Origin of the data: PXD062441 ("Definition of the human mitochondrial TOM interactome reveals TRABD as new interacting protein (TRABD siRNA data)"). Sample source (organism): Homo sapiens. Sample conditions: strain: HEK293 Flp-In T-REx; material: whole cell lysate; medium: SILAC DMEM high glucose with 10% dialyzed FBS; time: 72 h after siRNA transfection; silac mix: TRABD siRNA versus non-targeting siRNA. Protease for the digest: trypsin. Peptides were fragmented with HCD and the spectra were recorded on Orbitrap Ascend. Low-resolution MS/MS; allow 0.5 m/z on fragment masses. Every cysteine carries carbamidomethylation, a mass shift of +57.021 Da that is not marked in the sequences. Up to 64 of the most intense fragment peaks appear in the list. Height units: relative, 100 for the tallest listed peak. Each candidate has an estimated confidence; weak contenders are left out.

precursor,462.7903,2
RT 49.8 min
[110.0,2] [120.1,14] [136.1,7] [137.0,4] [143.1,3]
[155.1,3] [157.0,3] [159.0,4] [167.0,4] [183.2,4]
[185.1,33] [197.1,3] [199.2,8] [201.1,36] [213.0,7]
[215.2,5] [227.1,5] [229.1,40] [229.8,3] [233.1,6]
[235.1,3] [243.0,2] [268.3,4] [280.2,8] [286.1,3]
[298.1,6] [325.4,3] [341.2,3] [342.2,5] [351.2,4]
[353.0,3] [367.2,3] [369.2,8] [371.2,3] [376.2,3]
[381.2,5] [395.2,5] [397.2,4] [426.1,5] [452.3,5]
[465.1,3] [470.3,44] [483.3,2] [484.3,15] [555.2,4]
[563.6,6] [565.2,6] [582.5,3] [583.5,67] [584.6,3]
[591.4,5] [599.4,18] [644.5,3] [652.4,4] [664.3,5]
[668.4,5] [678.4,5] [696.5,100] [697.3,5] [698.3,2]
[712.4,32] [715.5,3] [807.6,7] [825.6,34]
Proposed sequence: VEILTALR[Label:13C(6)15N(4)] (0.99)
Modified residues: a heavy SILAC label on R8
Theoretical neutral mass: 923.5679 Da
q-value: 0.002
Protein: Protein LZIC (LZIC, Q8WZA0)
Residues: 132-139
Neutral mass: 923.566 Da
Residues whose order the peaks leave open: none
Peaks accounted for:
[110.0,2] [none] [120.1,14] [none] [136.1,7] [none] [137.0,4] [none] [143.1,3] [none]
[155.1,3] [none] [157.0,3] [none] [159.0,4] [none] [167.0,4] [none] [183.2,4] [none]
[185.1,33] [y1+] [197.1,3] [none] [199.2,8] [none] [201.1,36] [a2+] [213.0,7] [none]
[215.2,5] [none] [227.1,5] [none] [229.1,40] [b2+] [229.8,3] [none] [233.1,6] [none]
[235.1,3] [none] [243.0,2] [none] [268.3,4] [none] [280.2,8] [y2-H2O+] [286.1,3] [none]
[298.1,6] [y2+] [325.4,3] [none] [341.2,3] [none] [342.2,5] [b3+] [351.2,4] [y3-H2O+]
[353.0,3] [none] [367.2,3] [none] [369.2,8] [y3+] [371.2,3] [none] [376.2,3] [none]
[381.2,5] [none] [395.2,5] [none] [397.2,4] [none] [426.1,5] [none] [452.3,5] [y4-H2O+]
[465.1,3] [none] [470.3,44] [y4+] [483.3,2] [none] [484.3,15] [none] [555.2,4] [none]
[563.6,6] [none] [565.2,6] [none] [582.5,3] [none] [583.5,67] [y5+] [584.6,3] [y5+ isotope]
[591.4,5] [none] [599.4,18] [a6+] [644.5,3] [none] [652.4,4] [none] [664.3,5] [none]
[668.4,5] [none] [678.4,5] [y6-H2O+] [696.5,100] [y6+] [697.3,5] [none] [698.3,2] [none]
[712.4,32] [none] [715.5,3] [none] [807.6,7] [none] [825.6,34] [y7+]